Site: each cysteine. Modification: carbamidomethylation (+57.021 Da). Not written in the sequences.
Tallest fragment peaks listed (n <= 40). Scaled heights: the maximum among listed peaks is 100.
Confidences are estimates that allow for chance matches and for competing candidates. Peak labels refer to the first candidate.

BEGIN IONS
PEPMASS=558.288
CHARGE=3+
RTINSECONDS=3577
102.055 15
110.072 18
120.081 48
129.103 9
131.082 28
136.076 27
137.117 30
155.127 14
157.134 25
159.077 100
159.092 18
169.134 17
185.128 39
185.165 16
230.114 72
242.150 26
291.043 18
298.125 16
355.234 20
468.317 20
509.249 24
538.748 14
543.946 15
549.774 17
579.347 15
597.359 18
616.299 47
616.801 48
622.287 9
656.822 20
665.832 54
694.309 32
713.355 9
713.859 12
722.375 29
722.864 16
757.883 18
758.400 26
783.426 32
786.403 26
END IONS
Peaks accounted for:
y14^2: 757.88
y15^2: 786.40
b2: 159.08
b3: 230.11
b13^2: 665.83
b14^2: 722.38
b8-NH3: 783.43
b13-H2O^2: 656.82
b14-NH3^2: 713.86
a2: 131.08
internal GAI: 242.15
E immonium: 102.06
Candidates:
  TGAISLTREGSQELNP, probability 0.45

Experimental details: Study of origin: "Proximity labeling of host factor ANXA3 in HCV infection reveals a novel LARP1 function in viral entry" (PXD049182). Conditions of this sample: organism: Homo sapiens; hepatitis C virus; strain: Huh7.5; material: cell lysate streptavidin pull-down; extract: biotinylated proteins, streptavidin enrichment, in-gel trypsin digest. For digestion, trypsin was used. The mass spectrometer used was Q Exactive, with HCD as the fragmentation method.